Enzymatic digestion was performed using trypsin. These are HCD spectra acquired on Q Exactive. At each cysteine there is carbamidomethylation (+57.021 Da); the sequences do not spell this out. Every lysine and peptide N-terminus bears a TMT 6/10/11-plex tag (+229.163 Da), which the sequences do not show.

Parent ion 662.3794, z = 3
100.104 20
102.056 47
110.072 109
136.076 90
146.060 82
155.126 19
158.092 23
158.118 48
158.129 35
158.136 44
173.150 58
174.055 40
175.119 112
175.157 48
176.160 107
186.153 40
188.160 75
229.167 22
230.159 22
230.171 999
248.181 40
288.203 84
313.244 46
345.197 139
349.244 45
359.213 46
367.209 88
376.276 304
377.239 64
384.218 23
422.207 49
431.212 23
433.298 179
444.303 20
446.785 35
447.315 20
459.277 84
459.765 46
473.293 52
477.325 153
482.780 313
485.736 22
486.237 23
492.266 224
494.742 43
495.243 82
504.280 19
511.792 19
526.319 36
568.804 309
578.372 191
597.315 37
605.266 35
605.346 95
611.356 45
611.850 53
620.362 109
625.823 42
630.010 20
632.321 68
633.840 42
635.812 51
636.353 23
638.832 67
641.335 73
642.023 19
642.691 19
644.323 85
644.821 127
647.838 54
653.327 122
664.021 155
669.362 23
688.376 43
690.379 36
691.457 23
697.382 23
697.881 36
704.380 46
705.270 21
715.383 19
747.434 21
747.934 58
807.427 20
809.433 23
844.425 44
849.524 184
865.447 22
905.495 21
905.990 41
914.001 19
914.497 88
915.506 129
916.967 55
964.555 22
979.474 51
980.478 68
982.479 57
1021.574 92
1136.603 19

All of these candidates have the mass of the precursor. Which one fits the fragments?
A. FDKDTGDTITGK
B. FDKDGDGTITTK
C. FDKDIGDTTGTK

Answer: B, FDKDGDGTITTK.

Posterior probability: 99%
Assigned peaks: 230.159 y2-H2O^2+, 230.171 intact tag, 349.244 a1, 376.276 y1, 377.239 b1, 477.325 y2, 482.780 b4^2+, 492.266 b2, 568.804 b6^2+, 578.372 y3, 597.315 b7^2+, 638.832 b8-H2O^2+, 647.838 b8^2+, 691.457 y4, 704.380 b9^2+, 747.434 y10^2+, 849.524 b3, 964.555 b4, 1021.574 b5, 1136.603 b6